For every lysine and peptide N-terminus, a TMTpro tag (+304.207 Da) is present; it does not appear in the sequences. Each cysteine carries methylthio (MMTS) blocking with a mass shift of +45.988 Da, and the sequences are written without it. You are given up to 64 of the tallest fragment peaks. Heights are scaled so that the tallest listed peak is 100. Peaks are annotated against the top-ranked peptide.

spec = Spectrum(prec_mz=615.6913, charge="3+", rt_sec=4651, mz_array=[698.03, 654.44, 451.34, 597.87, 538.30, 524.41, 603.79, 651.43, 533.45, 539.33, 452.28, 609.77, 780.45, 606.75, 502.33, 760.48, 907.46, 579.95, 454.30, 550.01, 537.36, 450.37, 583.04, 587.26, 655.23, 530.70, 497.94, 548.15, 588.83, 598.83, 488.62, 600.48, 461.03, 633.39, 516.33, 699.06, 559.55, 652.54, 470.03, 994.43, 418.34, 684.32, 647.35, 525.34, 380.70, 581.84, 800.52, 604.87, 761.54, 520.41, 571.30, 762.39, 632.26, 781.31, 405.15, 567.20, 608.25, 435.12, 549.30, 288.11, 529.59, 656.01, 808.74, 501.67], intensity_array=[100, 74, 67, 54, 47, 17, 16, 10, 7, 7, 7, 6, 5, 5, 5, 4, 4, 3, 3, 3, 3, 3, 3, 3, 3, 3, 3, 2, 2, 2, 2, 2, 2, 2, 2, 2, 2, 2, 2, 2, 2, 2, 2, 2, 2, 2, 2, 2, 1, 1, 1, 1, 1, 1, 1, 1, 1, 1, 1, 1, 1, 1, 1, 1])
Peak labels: {"451.34": "y1 +K", "538.30": "y2 +S", "651.43": "y3 +L", "780.45": "y4 +E", "760.48": "b5", "907.46": "b6 +F", "454.30": "b6^2", "497.94": "b7^2 +S", "533.45": "b8^2 +A", "597.87": "b9^2 +E", "654.44": "b10^2 +L", "698.03": "b11^2 +S", "633.39": "y3-H2O", "524.41": "b8-H2O^2", "588.83": "b9-H2O^2", "452.28": "y1 13C", "539.33": "y2 13C", "652.54": "y3 13C", "761.54": "b5 13C", "781.31": "y4 13C"}
Peptide call: SPSAIFSAELSK
Confidence: 0.99
Other possibilities: none found
Mods: only the fixed ones | Matched intensity: 80% | Backbone bonds with an ion: 7 of 11 | Organism: Homo sapiens

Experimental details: Organism of origin: Homo sapiens. Conditions of this sample: strain: neuroblastoma cell line expressing inducible ALK-BirA*; material: cells; extract: streptavidin pull-down of biotinylated proteins. Digestion was done with trypsin. Data were collected with CID fragmentation on Orbitrap Fusion Lumos. Fragment tolerance: 0.5 m/z.